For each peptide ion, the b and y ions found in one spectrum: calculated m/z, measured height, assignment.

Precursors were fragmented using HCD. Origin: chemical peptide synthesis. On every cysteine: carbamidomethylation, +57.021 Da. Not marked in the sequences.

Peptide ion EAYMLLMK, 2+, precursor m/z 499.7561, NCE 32
147.11 ... 552 y1 | 201.09 ... 141 b2 | 278.15 ... 814 y2 | 318.18 ... 17 y5++ | 364.15 ... 32 b3
391.24 ... 650 y3 | 399.72 ... 90 y6++ | 504.32 ... 1000 y4 | 635.36 ... 870 y5 | 798.43 ... 463 y6
869.46 ... 81 y7

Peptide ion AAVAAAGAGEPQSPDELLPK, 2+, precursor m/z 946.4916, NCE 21
242.15 ... 77 b3 | 244.17 ... 613 y2 | 313.19 ... 133 b4 | 357.25 ... 137 y3 | 384.22 ... 249 b5
455.26 ... 320 b6 | 470.33 ... 41 y4 | 512.28 ... 236 b7 | 562.30 ... 12 y10++ | 583.32 ... 437 b8
599.38 ... 19 y5 | 640.34 ... 139 b9 | 719.36 ... 43 y14++ | 754.88 ... 69 y15++ | 769.38 ... 731 b10
790.40 ... 67 y16++ | 811.46 ... 160 y7 | 825.92 ... 63 y17++ | 866.44 ... 11 b11 | 875.45 ... 30 y18++
898.49 ... 72 y8 | 994.50 ... 39 b12 | 1081.53 ... 66 b13 | 1123.60 ... 1000 y10 | 1252.64 ... 87 y11
1309.66 ... 369 y12 | 1380.70 ... 105 y13 | 1422.65 ... 11 b16 | 1437.72 ... 249 y14 | 1508.76 ... 101 y15
1535.73 ... 39 b17 | 1579.80 ... 47 y16 | 1648.82 ... 96 b18 | 1650.83 ... 52 y17

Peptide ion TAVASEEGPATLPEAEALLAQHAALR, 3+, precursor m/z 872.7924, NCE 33
173.09 ... 761 b2 | 175.12 ... 118 y1 | 272.16 ... 671 b3 | 288.20 ... 52 y2 | 343.20 ... 214 b4
359.24 ... 109 y3 | 430.28 ... 122 y4 | 440.26 ... 117 y8++ | 496.80 ... 10 y9++ | 532.32 ... 12 y10++
559.27 ... 50 b6 | 567.34 ... 192 y5 | 596.84 ... 14 y11++ | 632.36 ... 47 y12++ | 688.31 ... 45 b7
695.39 ... 172 y6 | 696.88 ... 14 y13++ | 745.41 ... 526 y14++ | 766.43 ... 349 y7 | 801.95 ... 128 y15++
842.39 ... 12 b9 | 852.48 ... 86 y16++ | 879.52 ... 255 y8 | 887.99 ... 19 y17++ | 936.52 ... 209 y18++
965.03 ... 176 y19++ | 992.60 ... 127 y9 | 1029.55 ... 57 y20++ | 1063.64 ... 142 y10 | 1094.05 ... 22 b22++
1094.07 ... 22 y21++ | 1127.56 ... 15 b12 | 1129.57 ... 11 b23++ | 1137.59 ... 39 y22++ | 1165.09 ... 13 b24++
1173.11 ... 48 y23++ | 1192.68 ... 112 y11 | 1263.72 ... 98 y12 | 1392.76 ... 41 y13 | 1489.81 ... 1000 y14
1602.90 ... 87 y15 | 1703.94 ... 29 y16 | 1774.98 ... 10 y17

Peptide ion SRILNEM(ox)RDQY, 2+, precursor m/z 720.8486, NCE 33
182.08 ... 124 y1 | 244.14 ... 467 b2 | 310.14 ... 57 y2 | 357.22 ... 125 b3 | 430.72 ... 45 b7++
470.31 ... 357 b4 | 508.77 ... 108 b8++ | 566.28 ... 1000 b9++ | 581.27 ... 240 y4 | 584.35 ... 290 b5
630.31 ... 252 b10++ | 713.39 ... 959 b6 | 728.30 ... 296 y5 | 857.35 ... 61 y6 | 860.43 ... 115 b7
971.39 ... 197 y7 | 1084.47 ... 144 y8 | 1197.56 ... 124 y9

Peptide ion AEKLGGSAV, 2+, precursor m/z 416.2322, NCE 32
118.09 ... 1000 y1 | 189.12 ... 239 y2 | 201.09 ... 144 b2 | 329.18 ... 49 b3 | 442.27 ... 138 b4
556.31 ... 84 b6 | 631.38 ... 510 y7 | 643.34 ... 234 b7 | 714.38 ... 173 b8 | 760.42 ... 77 y8